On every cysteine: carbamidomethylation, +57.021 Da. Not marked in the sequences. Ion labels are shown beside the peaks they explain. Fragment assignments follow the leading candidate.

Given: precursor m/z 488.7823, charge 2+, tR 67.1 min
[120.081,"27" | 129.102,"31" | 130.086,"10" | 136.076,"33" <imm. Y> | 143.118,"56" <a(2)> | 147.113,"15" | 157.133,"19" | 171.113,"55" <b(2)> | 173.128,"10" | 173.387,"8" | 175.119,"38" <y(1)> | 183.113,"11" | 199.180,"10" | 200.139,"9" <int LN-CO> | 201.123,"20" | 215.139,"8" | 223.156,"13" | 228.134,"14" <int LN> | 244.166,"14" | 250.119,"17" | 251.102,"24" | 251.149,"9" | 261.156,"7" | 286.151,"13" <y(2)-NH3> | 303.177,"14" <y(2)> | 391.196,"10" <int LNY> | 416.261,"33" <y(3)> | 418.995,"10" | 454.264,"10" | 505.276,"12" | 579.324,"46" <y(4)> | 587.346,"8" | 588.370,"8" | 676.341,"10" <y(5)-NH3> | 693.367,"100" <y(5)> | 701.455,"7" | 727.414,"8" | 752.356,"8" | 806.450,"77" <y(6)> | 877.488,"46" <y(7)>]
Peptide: VALNYLQR, 0.99
PTMs: none; Elemental formula: C44H73N13O12; Theoretical neutral mass: 975.5502 Da; Intensity explained: 63%; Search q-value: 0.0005; Residues the ladder does not order: none

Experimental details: The digest was prepared with trypsin. Instrument: Orbitrap Fusion (fragmentation by HCD).